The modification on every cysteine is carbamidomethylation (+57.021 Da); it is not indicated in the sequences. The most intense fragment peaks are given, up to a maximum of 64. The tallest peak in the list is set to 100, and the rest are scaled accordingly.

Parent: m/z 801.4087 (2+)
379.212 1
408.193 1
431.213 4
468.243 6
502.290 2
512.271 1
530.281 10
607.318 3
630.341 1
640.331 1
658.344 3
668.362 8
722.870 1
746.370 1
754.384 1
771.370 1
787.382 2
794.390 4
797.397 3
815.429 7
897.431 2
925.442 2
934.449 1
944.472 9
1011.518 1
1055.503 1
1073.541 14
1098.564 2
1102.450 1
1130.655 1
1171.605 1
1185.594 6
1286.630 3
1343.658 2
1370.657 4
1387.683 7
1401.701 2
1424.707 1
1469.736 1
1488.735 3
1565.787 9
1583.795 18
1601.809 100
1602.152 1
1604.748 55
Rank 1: LTTDVQEFK[Lactyl]SSFK
Probability correct: 75%
Peak assignments: b4 (431.213); y4 (468.243); a5 (502.290); b5-H2O (512.271); b5 (530.281); a6 (630.341); b6-H2O (640.331); b6 (658.344); y5 (668.362); b7 (787.382); y6 (815.429); b8 (934.449); y7 (944.472); y8-NH3 (1055.503); y9 (1171.605); y10 (1286.630); y11-NH3 (1370.657); y11 (1387.683); y12 (1488.735); prec (1601.809)

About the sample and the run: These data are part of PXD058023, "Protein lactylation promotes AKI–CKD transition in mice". Taxon: Mus musculus. The sample: material: kidney. Peptides were generated by digestion with trypsin. Recorded on timsTOF Pro. These are deconvoluted peaks, so an ion of higher charge, the precursor included, can appear at its 1+ m/z.